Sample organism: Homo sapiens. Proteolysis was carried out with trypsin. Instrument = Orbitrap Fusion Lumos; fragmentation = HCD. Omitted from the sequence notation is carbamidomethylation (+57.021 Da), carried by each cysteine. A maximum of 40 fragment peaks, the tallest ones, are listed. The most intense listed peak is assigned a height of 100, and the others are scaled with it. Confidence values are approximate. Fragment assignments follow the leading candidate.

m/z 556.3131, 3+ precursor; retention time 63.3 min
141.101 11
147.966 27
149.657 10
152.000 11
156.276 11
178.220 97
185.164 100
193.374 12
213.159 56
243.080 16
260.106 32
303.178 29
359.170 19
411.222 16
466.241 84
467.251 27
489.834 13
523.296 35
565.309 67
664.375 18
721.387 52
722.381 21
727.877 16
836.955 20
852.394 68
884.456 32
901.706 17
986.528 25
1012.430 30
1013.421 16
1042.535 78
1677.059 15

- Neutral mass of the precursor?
  That works out to 1665.917 Da: (m/z − 1.00728) × 3.

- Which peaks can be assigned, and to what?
  y3 +AGR (303.178) | y4 +Y (466.241) | y5 +V (565.309) | y6 +V (664.375) | y7 +G (721.387) | y8 +Y (884.456) | y10 +GT (1042.535) | b2 +LV (213.159) | b9-NH3 (986.528) | a2 (185.164)

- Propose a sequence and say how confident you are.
  LVLGK(+114.04)GTYGVVYAGR (high, 99%)

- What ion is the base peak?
  m/z: 185.164 | Ion: a2 | Description: the first 2 residues (LV), charge 1+, minus CO

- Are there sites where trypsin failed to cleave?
  It has none.

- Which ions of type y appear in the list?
  y3, y4, y5, y6, y7, y8 and y10.

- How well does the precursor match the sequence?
  m/z calculated: 556.3140. Resulting error: -1.7 ppm.